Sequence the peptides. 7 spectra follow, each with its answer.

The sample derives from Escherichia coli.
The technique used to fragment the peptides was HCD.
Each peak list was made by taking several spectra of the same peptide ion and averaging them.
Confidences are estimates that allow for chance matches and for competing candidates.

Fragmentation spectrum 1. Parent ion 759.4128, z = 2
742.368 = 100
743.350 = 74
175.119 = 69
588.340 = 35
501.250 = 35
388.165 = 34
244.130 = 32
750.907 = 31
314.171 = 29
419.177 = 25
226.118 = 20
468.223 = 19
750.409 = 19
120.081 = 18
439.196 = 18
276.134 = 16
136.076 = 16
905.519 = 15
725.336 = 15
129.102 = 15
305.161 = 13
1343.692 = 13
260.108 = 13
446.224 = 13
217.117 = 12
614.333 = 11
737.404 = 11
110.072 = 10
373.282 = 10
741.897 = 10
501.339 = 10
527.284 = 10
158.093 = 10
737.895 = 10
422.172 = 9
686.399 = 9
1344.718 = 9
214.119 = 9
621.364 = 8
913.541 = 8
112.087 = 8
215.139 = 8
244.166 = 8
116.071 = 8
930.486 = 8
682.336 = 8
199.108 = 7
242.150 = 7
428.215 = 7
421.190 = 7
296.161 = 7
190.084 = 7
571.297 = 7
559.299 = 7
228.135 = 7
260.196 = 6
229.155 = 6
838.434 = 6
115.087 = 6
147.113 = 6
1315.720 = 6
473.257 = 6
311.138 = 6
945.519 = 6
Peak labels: 112.09: imm(R-NH3), 120.08: imm(F), 158.09: y1-NH3+, 175.12: y1+, 214.12: b2+, 439.20: b4-H2O+, 588.34: y5+, 750.41: p-H2O++, 750.91: p-NH3++, 905.52: y8+, 930.49: b8+, 1315.72: a12+, 1343.69: b12+, 1344.72: b12+ 13C
Assignment: VNENRGFLQTLAR
Reliability: 90%
Could also be: none found
Calculated monoisotopic mass: 1516.8110 Da; Bonds covered: 4 of 12; Protein match: Valine--tRNA ligase (valS, P07118); Position in protein: 837-849

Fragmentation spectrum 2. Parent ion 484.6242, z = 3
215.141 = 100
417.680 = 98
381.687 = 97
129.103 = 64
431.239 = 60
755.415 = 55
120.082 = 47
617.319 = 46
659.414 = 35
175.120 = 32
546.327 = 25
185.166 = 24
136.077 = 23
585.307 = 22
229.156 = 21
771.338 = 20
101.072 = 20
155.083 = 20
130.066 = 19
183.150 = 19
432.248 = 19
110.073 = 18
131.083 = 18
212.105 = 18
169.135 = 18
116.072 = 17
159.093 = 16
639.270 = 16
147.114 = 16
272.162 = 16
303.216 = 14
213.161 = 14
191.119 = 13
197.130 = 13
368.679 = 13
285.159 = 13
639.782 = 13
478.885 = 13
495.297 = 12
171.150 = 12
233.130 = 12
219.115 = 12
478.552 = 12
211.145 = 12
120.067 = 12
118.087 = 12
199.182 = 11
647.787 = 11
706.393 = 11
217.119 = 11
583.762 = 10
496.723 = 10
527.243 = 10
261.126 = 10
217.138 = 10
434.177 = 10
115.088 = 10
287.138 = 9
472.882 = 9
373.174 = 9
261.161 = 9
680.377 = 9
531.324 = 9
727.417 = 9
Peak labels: 129.10: y1-H2O+, 147.11: y1+, 546.33: y5+, 659.41: y6+, 680.38: b8+
Assignment: VNGIAPGAILTNALK
Reliability: 90%
Could also be: none found
Calculated monoisotopic mass: 1450.8508 Da; Bonds covered: 4 of 14

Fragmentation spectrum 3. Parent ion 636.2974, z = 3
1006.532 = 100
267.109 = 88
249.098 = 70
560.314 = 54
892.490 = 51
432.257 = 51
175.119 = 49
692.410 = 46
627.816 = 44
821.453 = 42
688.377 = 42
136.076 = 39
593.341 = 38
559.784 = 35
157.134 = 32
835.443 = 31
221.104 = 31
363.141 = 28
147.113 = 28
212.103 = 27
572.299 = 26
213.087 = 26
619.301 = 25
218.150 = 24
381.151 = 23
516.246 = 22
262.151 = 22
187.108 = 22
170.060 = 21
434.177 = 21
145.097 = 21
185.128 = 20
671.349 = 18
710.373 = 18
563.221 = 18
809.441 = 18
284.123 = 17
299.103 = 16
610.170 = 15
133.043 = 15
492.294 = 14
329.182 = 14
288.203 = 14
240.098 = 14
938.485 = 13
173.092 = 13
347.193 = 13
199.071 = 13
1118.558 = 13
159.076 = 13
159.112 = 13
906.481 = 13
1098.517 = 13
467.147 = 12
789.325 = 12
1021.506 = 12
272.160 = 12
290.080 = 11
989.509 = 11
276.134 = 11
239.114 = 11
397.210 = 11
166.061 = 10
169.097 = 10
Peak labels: 159.11: a2+, 169.10: b2-H2O+, 175.12: y1+, 187.11: b2+, 262.15: y2+, 284.12: int. PN[Deamidated]A, 432.26: y4+, 559.78: y10++, 560.31: y5+, 671.35: y6-NH3+, 688.38: y6+, 789.33: b7+, 835.44: y7+, 906.48: y8+, 1021.51: y9+, 1118.56: y10+
Assignment: VSEQESEPN[Deamidated]AFQQGISR
Reliability: 99%
Could also be: none found
Calculated monoisotopic mass: 1905.8704 Da; Bonds covered: 10 of 16; Protein match: Magnesium-transporting ATPase, P-type 1 (mgtA, P0ABB8); Position in protein: 271-287

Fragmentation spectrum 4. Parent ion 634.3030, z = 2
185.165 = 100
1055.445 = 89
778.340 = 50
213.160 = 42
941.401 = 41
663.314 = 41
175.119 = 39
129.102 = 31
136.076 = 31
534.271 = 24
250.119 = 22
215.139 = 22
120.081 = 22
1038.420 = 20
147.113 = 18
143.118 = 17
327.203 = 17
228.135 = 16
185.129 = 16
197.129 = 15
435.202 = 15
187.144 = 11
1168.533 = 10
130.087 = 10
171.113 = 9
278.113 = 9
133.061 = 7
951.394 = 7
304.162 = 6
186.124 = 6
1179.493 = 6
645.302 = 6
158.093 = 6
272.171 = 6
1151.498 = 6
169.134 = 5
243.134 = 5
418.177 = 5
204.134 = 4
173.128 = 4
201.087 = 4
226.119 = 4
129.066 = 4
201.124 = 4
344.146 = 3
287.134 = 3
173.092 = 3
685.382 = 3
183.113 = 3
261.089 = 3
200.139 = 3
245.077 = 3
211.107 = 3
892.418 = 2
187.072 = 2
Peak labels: 136.08: imm(Y), 158.09: y1-NH3+, 175.12: y1+, 185.17: a2+, 200.14: int. LN-CO, 213.16: b2+, 228.14: int. LN, 245.08: int. DE, 250.12: int. NY-CO, 261.09: int. ME, 278.11: int. NY, 287.13: y2-NH3+, 304.16: y2+, 327.20: b3+, 344.15: int. DEV, 418.18: y3-NH3+, 435.20: y3+, 534.27: y4+, 645.30: y5-H2O+, 663.31: y5+, 778.34: y6+, 941.40: y7+, 1038.42: y8-NH3+, 1055.45: y8+, 1151.50: y9-NH3+, 1168.53: y9+
Assignment: VLNYDEVMER
Reliability: 99%
Could also be: none found
Calculated monoisotopic mass: 1266.5914 Da; Bonds covered: 9 of 9; Protein match: Formate acetyltransferase 1 (pflB, P09373); Position in protein: 470-479

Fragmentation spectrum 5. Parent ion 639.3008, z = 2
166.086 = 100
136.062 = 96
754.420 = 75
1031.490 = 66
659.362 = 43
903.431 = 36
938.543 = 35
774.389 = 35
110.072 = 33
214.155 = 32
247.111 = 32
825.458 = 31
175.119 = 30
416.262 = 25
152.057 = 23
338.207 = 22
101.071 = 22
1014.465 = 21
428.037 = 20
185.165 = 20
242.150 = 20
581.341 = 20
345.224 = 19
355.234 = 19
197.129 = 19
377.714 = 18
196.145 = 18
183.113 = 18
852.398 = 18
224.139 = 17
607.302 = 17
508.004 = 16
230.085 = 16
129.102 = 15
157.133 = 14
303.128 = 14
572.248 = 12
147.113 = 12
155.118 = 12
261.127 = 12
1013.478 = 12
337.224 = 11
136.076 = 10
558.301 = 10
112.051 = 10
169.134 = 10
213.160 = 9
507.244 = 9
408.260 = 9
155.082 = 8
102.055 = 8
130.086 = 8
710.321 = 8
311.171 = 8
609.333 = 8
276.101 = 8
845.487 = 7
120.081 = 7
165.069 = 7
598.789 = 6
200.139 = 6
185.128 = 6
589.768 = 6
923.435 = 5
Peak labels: 101.07: imm(Q), 102.06: imm(E), 175.12: y1+, 183.11: b2-CH4SO+, 242.15: int. AGL, 247.11: b2+, 311.17: b3-CH4SO+, 345.22: y3+, 416.26: y4+, 507.24: y9-H2O++, 589.77: y10++, 607.30: p-CH4SO++, 659.36: y6+, 774.39: y7+, 903.43: y8+, 1013.48: y9-H2O+, 1014.47: y9-NH3+, 1031.49: y9+
Assignment: VM[Oxidation]QEDGWAGLR
Reliability: 99%
Could also be: none found
Calculated monoisotopic mass: 1276.5870 Da; Bonds covered: 8 of 10

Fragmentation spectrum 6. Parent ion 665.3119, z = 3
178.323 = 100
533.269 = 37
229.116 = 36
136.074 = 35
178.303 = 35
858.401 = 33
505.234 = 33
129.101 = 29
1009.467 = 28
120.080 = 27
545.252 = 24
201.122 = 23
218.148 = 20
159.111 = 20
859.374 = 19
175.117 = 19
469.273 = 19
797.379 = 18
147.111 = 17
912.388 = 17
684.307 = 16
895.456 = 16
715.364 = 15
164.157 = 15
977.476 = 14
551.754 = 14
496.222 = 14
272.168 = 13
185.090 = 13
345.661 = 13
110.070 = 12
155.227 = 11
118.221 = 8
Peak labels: 129.10: y1-H2O+, 136.07: imm(Y), 147.11: y1+, 201.12: a2+, 218.15: y2+, 229.12: b2+, 469.27: y5-CH4SO+, 496.22: y9-H2O++, 505.23: y9++, 533.27: y5+, 797.38: y7+
Assignment: VEVAGWVEDPDTYPM[Oxidation]AAK
Reliability: 90%
Could also be: none found
Calculated monoisotopic mass: 1992.9139 Da; Bonds covered: 6 of 17; Protein match: Asparagine--tRNA ligase (asnS, P0A8M0); Position in protein: 97-114

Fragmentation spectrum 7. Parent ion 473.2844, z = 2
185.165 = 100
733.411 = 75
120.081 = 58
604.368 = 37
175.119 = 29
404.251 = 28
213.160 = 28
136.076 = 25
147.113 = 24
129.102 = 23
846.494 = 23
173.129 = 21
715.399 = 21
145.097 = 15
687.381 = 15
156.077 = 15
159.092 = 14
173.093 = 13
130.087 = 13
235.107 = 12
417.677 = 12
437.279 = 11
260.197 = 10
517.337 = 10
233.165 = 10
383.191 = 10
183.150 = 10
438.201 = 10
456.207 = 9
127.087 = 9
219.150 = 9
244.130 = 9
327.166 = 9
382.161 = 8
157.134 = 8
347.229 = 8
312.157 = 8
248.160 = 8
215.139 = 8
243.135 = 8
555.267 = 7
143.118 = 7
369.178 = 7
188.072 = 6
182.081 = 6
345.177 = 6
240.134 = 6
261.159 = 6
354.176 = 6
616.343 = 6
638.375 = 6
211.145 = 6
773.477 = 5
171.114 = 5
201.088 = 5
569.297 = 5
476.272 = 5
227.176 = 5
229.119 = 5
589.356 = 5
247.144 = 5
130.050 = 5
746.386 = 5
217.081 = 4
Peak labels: 129.10: y1-H2O+, 130.09: y1-NH3+, 143.12: int. LG-CO, 147.11: y1+, 171.11: int. LG, 185.17: a2+, 213.16: b2+, 215.14: int. LE-CO, 217.08: int. ES, 243.14: int. LE, 260.20: y2+, 345.18: int. SLGS, 347.23: y3+, 404.25: y4+, 517.34: y5+, 604.37: y6+, 715.40: y7-H2O+, 733.41: y7+, 846.49: y8+
Assignment: VLESLGSIK
Reliability: 99%
Could also be: none found
Calculated monoisotopic mass: 944.5542 Da; Bonds covered: 8 of 8; Protein match: Delta-aminolevulinic acid dehydratase (hemB, P0ACB2); Position in protein: 294-302